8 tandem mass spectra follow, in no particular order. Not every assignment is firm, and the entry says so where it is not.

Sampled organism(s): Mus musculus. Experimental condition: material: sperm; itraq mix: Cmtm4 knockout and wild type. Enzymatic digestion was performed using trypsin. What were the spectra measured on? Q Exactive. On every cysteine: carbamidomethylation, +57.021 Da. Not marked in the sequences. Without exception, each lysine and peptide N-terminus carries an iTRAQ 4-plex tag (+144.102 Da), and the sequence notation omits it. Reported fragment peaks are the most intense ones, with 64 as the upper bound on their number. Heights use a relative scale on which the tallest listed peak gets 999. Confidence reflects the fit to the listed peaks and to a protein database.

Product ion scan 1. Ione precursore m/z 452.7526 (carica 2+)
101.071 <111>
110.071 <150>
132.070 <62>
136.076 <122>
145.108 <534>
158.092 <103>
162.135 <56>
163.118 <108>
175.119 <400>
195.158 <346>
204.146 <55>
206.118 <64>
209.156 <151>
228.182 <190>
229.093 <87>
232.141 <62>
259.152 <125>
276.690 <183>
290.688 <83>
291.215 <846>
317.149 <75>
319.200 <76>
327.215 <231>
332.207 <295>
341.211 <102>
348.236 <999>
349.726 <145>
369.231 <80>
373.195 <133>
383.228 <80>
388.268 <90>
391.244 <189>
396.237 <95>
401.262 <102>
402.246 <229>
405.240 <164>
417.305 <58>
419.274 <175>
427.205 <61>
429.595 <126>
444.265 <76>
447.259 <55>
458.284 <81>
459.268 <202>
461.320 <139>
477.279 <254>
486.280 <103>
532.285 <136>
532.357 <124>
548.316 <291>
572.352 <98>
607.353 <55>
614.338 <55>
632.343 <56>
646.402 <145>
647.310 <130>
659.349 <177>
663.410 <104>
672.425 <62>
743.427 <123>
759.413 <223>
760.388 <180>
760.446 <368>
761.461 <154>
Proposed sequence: no reliable match
Neutral mass: 903.491 Da

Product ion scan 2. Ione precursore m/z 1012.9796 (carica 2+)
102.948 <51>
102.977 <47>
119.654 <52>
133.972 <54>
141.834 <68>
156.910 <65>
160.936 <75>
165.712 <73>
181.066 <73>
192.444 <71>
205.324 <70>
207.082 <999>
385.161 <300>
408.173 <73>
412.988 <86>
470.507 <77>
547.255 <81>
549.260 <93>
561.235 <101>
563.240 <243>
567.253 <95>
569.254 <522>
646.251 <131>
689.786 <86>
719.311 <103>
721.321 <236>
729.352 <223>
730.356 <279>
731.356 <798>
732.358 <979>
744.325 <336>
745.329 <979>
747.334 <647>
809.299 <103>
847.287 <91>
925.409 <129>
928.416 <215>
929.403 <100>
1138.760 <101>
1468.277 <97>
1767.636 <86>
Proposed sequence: no reliable match
Neutral mass: 2023.945 Da

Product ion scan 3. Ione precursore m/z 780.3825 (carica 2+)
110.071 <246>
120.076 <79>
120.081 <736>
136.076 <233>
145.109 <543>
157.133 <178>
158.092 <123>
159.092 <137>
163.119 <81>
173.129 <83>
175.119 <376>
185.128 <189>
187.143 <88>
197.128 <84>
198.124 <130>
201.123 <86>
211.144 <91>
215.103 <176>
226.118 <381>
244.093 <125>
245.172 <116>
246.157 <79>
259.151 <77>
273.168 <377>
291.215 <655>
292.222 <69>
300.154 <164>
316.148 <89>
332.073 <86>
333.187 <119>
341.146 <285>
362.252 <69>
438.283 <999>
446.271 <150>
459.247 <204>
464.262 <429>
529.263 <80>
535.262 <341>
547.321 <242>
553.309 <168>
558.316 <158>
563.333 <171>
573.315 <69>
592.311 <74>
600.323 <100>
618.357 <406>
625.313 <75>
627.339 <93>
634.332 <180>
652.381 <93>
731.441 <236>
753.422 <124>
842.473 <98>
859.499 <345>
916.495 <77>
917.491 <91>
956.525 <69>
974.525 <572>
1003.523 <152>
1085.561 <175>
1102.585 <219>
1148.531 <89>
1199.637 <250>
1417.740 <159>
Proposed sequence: no confident match
Neutral mass: 1558.750 Da

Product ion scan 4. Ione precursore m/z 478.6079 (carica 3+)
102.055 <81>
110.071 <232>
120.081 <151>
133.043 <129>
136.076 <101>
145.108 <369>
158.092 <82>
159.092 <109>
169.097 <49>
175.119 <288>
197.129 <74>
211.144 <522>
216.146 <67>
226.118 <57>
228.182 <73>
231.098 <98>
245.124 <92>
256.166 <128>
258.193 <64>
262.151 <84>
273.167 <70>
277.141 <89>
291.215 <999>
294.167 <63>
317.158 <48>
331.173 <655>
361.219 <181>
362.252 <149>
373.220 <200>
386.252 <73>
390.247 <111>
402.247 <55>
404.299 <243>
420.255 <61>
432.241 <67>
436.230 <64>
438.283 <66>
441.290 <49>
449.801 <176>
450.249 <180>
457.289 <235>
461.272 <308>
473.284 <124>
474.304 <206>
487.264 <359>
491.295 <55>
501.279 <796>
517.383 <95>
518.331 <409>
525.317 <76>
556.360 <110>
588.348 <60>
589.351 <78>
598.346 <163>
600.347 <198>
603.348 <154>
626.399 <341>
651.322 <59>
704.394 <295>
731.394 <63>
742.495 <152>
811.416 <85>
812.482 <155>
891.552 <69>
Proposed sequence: unknown
Neutral mass: 1432.802 Da

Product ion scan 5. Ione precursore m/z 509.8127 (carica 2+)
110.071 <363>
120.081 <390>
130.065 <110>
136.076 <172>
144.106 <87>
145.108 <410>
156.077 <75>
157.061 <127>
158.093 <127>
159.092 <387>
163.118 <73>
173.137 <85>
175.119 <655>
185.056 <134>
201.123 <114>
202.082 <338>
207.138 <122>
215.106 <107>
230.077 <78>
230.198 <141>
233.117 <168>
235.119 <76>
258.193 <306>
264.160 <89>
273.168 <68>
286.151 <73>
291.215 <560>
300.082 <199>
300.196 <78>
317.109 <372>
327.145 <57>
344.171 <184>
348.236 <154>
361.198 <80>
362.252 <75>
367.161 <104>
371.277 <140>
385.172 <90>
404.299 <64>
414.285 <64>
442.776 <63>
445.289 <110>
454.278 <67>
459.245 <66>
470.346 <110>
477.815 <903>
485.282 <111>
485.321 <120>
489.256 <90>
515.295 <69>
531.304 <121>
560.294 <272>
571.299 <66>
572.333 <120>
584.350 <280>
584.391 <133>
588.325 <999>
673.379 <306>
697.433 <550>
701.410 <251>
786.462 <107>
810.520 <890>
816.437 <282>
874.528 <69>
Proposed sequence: unassigned
Neutral mass: 1017.611 Da

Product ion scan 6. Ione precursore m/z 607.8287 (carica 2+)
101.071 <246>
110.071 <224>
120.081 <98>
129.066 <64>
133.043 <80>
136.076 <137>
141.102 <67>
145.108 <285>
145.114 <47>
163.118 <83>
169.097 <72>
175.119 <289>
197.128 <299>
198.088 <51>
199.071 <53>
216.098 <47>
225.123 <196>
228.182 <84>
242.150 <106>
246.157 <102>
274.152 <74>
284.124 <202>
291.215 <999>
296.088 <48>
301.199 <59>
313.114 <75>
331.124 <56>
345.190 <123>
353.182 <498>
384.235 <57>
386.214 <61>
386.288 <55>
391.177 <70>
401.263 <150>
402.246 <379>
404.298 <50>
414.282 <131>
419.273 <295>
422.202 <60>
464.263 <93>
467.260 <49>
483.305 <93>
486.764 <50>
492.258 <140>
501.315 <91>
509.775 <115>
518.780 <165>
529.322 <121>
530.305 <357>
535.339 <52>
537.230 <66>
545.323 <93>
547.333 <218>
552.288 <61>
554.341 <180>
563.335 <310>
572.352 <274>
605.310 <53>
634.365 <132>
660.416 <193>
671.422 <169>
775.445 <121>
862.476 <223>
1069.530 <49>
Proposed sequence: not identified
Neutral mass: 1213.643 Da

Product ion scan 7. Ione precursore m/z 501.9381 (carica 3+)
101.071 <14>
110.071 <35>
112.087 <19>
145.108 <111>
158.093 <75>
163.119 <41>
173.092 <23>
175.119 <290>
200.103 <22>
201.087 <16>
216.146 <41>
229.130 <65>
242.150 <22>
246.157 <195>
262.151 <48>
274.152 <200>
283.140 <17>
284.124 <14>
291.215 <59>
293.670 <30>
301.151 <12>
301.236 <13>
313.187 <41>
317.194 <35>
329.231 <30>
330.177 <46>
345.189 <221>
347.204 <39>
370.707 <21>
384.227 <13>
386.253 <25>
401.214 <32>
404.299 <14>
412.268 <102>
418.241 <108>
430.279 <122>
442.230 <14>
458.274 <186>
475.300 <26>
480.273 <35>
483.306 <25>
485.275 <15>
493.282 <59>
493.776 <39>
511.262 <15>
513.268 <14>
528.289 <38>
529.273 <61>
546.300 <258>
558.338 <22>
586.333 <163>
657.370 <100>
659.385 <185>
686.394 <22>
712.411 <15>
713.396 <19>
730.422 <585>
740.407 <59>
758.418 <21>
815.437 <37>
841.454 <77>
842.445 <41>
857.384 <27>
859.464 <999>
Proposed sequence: unassigned
Neutral mass: 1502.792 Da

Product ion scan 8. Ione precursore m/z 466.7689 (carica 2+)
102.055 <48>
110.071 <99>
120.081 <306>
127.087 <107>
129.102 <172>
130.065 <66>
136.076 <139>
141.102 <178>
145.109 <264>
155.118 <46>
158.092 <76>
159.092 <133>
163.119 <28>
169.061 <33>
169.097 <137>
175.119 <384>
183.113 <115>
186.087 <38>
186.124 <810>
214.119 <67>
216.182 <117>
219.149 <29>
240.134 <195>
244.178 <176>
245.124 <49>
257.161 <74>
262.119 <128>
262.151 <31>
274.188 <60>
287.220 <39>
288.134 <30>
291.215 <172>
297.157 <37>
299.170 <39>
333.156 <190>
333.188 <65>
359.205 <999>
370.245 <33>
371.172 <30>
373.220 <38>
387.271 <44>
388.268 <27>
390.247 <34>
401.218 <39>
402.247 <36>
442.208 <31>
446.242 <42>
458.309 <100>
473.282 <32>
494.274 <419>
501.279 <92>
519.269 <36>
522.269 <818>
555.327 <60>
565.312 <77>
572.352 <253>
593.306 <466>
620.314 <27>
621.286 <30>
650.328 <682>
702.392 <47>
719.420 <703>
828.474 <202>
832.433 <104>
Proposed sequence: VSAQEVR
Match probability: 0.40
Close rivals: none of these, probability 0.60
Neutral mass: 931.523 Da
Peaks accounted for: [(102.055, "immonium E"), (145.109, "cleaved tag"), (158.092, "y1-NH3"), (175.119, "y1"), (216.182, "a1"), (244.178, "b1"), (257.161, "y2-NH3"), (274.188, "y2"), (402.247, "b3")]